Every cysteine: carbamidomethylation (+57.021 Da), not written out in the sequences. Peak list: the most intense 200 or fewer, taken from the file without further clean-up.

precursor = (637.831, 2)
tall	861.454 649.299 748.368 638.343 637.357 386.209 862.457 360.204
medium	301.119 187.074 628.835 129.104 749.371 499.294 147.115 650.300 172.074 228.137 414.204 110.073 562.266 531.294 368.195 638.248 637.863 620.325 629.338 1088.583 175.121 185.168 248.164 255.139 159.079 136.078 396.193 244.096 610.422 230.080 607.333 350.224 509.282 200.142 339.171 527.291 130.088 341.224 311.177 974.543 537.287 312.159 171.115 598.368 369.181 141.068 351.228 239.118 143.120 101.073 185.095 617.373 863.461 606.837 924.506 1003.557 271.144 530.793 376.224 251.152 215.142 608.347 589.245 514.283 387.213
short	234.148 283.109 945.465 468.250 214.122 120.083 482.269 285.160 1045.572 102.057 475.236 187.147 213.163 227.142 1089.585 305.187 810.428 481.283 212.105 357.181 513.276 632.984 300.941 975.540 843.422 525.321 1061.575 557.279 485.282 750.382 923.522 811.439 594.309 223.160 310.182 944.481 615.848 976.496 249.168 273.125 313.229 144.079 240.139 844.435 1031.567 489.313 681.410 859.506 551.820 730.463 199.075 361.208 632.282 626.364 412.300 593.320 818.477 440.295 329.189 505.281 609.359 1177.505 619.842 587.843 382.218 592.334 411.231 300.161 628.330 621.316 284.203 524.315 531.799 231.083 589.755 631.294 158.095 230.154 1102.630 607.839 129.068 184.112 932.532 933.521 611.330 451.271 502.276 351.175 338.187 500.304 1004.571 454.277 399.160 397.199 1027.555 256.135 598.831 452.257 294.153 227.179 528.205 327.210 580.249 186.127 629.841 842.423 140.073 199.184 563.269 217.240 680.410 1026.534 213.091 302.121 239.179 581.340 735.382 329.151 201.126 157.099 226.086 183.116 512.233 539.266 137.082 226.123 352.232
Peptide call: GEGGILVSSDGQR (almost certain)
Modified residues: none
Chemical formula: C51H87N17O21
Matched intensity: 47%
Backbone bonds with an ion: 10 of 12
Neutral mass: 1273.647 Da
Peak labels: 861.454 y8, 649.299 y6, 748.368 y7, 386.209 a5, 862.457 y8 isotope, 360.204 y3, 301.119 b4, 187.074 b2, 749.371 y7 isotope, 499.294 a6, 650.300 y6 isotope, 228.137 internal GGI, 414.204 b5, 562.266 y5, 1088.583 y11, 175.121 y1, 185.168 internal LV-CO, 159.079 a2, 396.193 b5-H2O, 244.096 b3, 509.282 b6-H2O, 527.291 b6, 341.224 internal GGIL, 974.543 y9, 171.115 internal GI, 598.368 a7, 143.120 internal GI-CO, 101.073 immonium Q, 863.461 y8 2nd isotope, 608.347 b7-H2O, 387.213 a5 isotope, 283.109 b4-H2O, 102.057 immonium E, 475.236 y4, 213.163 internal LV, 1089.585 y11 isotope, 357.181 internal EGGI, 975.540 y9 isotope, 273.125 a4, 1031.567 y10, 361.208 y3 isotope, 626.364 b7, 284.203 internal GIL, 631.294 y6-H2O, 158.095 y1-NH3, 397.199 b5-H2O isotope, 227.179 internal IL, 199.184 internal IL-CO, 563.269 y5 isotope, 302.121 b4 isotope, 226.086 b3-H2O

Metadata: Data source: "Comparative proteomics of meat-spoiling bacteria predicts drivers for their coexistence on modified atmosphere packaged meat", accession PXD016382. Conditions of this sample: material: bacterial cells; medium: meat simulation medium; time: exponential growth phase. For digestion, trypsin was used. The measurements used Q Exactive HF-X as the mass spectrometer and HCD for fragmentation.